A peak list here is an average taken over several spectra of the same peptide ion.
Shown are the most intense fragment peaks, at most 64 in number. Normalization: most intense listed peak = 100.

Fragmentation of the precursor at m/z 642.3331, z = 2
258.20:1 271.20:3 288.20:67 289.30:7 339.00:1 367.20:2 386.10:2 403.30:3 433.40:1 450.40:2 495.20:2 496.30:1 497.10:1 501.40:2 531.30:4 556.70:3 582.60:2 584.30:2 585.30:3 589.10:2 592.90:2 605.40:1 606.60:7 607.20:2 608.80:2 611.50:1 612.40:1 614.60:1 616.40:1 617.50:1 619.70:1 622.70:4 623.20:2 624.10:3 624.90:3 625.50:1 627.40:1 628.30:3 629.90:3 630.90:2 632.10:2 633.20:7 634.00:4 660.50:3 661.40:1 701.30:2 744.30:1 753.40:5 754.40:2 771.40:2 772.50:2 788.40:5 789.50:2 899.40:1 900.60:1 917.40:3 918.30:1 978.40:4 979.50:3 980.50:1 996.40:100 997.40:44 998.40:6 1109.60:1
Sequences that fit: {"Q[Gln->pyro-Glu]LAAEQEKDIR": "almost certain"}
Mods: cyclisation to pyroglutamate on Q1 | Theoretical neutral mass: 1282.6517 Da | Bonds covered: 5 of 10 | Protein match: Electron transfer flavoprotein-ubiquinone oxidoreductase, mitochondrial (Etfdh, Q6UPE1) | Location: 88-98 | Organism: Rattus norvegicus
Marked peaks: 271.20 [y2-NH3], 288.20 [y2], 403.30 [y3], 531.30 [y4], 607.20 [b6-NH3], 753.40 [b7], 754.40 [b7 13C], 788.40 [y6], 789.50 [y6 13C], 917.40 [y7], 918.30 [y7 13C], 978.40 [b9-H2O], 996.40 [b9], 997.40 [b9 13C]

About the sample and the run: Sample from Rattus norvegicus. Ions fragmented via CID. Low-resolution MS/MS; allow 0.5 m/z on fragment masses.